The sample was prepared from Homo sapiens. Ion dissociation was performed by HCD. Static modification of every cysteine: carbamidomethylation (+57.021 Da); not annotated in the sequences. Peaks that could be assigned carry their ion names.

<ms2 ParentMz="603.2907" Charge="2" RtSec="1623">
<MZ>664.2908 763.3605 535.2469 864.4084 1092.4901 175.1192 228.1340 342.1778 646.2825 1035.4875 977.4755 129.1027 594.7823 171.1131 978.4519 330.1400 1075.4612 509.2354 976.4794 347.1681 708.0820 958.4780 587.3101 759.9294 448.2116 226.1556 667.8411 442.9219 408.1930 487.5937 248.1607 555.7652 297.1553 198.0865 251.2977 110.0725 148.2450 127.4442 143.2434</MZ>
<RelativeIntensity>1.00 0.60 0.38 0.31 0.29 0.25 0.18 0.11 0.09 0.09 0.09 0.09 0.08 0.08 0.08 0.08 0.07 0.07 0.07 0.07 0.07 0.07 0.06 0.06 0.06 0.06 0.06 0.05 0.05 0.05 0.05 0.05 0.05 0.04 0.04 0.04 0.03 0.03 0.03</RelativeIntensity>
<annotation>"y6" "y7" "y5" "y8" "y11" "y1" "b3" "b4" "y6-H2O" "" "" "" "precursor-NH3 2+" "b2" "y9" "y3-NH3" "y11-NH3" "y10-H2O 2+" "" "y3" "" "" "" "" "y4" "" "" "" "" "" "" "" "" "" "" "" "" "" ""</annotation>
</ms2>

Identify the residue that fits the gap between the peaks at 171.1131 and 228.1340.
The interval measures 57.0209 and matches glycine (G), residue mass 57.0215.

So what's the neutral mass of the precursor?
It comes to 1204.567 Da, via (m/z − 1.00728) × 2.

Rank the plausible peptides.
LGGNTVESTGDR
Confidence: confident, 99%

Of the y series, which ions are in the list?
y1, y3, y4, y5, y6, y7, y8, y9 and y11.

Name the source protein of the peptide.
Tumor necrosis factor receptor superfamily member 27 (EDA2R, Q9HAV5), residues 274 to 285.

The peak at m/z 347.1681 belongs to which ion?
mz=347.1681; ion=y3; description=the last 3 residues (GDR), charge 1+